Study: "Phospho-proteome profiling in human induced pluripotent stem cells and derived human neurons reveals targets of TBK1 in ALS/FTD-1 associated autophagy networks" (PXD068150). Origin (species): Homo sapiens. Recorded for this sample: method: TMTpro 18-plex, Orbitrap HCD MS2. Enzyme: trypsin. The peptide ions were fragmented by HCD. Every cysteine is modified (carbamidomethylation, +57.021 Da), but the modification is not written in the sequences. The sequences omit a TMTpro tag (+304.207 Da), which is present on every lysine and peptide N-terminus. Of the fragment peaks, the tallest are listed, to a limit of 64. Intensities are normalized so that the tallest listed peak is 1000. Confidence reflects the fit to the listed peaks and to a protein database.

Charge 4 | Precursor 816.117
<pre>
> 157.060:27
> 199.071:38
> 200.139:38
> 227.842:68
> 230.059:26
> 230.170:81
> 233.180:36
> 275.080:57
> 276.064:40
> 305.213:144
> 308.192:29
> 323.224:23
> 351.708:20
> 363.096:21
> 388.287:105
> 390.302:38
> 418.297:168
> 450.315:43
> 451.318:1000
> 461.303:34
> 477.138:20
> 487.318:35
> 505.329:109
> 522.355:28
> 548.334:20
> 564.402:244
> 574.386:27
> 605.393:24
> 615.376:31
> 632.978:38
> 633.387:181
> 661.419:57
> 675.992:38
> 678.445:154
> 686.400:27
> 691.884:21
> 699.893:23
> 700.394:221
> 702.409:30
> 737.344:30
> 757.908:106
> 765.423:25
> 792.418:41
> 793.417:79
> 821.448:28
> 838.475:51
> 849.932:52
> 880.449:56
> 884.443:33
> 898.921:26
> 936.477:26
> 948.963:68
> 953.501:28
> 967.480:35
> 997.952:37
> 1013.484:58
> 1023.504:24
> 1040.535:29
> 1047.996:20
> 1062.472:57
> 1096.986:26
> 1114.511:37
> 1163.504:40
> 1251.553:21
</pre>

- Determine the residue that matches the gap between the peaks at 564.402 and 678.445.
  A residue mass of 114.043, that of asparagine (N), matches the observed gap of 114.043.

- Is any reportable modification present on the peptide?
  Yes, record phosphorylation on S9 and phosphorylation on S11.

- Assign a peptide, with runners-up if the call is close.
  1. LSQCSSKDS(+79.97)DS(+79.97)EESDCNIK - 0.99

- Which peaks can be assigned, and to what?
  275.080 (CN internal), 276.064 (DC internal), 305.213 (whole tag), 363.096 (SDC internal), 390.302 (a1+), 418.297 (b1+), 451.318 (y1+), 477.138 (SDCN internal), 487.318 (b2-H2O+), 505.329 (b2+), 548.334 (KD internal), 564.402 (y2+), 605.393 (a3+), 615.376 (b3-H2O+), 633.387 (b3+), 661.419 (y3-NH3+), 678.445 (y3+), 691.884 (b7-NH3++), 700.394 (b7++), 757.908 (b8++), 765.423 (a4+), 792.418 (b9-H3PO4++), 793.417 (b4+), 821.448 (y4-NH3+), 838.475 (y4+), 849.932 (b10-H3PO4++), 880.449 (b5+), 898.921 (b10++), 936.477 (y5-NH3+), 953.501 (y5+), 967.480 (b6+), 997.952 (b12-H3PO4++), 1023.504 (y6-NH3+), 1040.535 (y6+), 1062.472 (b13-H3PO4++), 1163.504 (b15-H3PO4++)